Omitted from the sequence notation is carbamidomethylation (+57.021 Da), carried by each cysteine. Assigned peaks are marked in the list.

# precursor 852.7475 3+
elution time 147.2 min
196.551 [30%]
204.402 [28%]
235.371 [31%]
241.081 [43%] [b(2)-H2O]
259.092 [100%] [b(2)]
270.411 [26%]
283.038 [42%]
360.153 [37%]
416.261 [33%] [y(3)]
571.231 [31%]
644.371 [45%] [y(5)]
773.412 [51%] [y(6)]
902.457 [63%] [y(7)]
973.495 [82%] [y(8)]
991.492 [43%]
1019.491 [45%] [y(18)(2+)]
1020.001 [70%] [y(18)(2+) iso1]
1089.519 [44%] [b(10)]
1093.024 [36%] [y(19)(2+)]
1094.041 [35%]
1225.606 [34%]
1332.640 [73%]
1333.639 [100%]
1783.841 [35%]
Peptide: EEIFGPVMSVLPFDAEEEVIQR plus a sodium ion in place of a proton (+21.982 Da), site not determined
Posterior probability: 40%
Runners-up: another sequence or form (60%)
Neutral mass: 2555.221 Da

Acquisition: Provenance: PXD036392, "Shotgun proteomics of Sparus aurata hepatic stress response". Species sampled: Sparus aurata. Sample details: material: liver; trial: net handling; time: 45 days. Peptides were produced with trypsin as the protease. MS instrument: Q Exactive.